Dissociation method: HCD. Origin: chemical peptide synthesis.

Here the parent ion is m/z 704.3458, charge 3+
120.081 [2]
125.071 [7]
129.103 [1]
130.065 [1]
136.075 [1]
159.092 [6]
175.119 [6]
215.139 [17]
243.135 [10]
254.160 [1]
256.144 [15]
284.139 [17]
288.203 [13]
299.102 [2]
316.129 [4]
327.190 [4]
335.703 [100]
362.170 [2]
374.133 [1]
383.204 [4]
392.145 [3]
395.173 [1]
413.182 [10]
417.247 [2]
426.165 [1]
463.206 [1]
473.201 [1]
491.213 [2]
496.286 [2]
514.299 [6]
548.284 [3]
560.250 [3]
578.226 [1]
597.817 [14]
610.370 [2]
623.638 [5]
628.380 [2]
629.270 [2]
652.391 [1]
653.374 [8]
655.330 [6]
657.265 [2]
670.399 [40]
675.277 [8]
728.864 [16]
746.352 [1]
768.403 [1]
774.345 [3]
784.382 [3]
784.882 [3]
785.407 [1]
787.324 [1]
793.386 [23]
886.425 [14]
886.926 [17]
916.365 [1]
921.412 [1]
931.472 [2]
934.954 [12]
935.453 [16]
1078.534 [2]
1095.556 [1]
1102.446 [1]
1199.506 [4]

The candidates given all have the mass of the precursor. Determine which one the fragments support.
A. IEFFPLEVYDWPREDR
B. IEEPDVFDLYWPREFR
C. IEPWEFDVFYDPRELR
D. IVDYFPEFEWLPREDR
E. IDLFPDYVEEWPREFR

Option C. For the b and y ions, the match counts are 3 for A, 3 for B, 14 for C, 1 for D and 1 for E.

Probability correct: 99%
Explained peaks: y5^2+ at 335.703, y5 at 670.399, y12^2+ at 793.386, y13^2+ M+1 at 886.926, a2 at 215.139, internal-PW at 284.139, y14^2+ M+1 at 935.453, y11^2+ at 728.864, internal-PW-CO at 256.144, y13^2+ at 886.425, y9^2+ at 597.817, y2 at 288.203, y14^2+ at 934.954, internal-EPW at 413.182, b2 at 243.135, y5-NH3 at 653.374, internal-PWEFD at 675.277, y1 at 175.119, y10^2+ at 655.330, Imm-W at 159.092, y14^3+ at 623.638, internal-PRE at 383.204, y5-NH3^2+ at 327.190, internal-WE at 316.129, internal-PWEFDV at 774.345, y8^2+ at 548.284, internal-EFD at 392.145, internal-PWEF at 560.250, Imm-F at 120.081, internal-FDV at 362.170, internal-EFDV at 491.213, y8-NH3 at 1078.534, y7-NH3 at 931.472, y3 at 417.247, internal-PREL at 496.286, internal-WEFD at 578.226, y6-NH3 at 768.403, internal-FYD at 426.165, y5-H2O at 652.391, internal-EPW-H2O at 395.173, internal-EFD-H2O at 374.133, y8 at 1095.556, internal-PR at 254.160, Imm-Y at 136.075